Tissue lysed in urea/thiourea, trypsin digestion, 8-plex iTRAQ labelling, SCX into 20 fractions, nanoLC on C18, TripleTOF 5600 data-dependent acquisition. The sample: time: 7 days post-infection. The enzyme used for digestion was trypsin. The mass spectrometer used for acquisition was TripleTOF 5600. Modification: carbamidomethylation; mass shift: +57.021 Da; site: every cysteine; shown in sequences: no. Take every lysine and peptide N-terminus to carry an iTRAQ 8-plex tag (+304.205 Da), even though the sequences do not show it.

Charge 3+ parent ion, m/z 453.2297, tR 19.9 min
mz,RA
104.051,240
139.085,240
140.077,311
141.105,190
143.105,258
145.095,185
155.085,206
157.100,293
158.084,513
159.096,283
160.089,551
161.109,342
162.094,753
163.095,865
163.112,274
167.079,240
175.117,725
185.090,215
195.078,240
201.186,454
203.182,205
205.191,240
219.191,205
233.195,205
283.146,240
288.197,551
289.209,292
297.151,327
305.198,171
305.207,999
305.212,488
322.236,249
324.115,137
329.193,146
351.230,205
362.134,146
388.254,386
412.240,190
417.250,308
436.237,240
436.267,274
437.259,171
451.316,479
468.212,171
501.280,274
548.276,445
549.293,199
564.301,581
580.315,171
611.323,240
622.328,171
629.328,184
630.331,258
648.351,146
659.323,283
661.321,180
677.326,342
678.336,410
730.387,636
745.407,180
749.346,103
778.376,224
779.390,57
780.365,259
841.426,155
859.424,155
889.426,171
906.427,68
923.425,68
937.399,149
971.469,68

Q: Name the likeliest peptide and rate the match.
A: M(+15.99)QTEMELR, probability 0.99

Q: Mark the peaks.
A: 104.051: immonium M, 175.117: y1, 288.197: y2, 305.212: intact tag, 417.250: y3, 548.276: y4, 580.315: b2, 659.323: y5-H2O, 677.326: y5, 778.376: y6, 906.427: y7, 923.425: b5-H2O

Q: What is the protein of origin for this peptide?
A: [histone H3]-lysine(4) N-trimethyltransferase (SMYD1, A0ABI7VYL6), residues 442 to 449.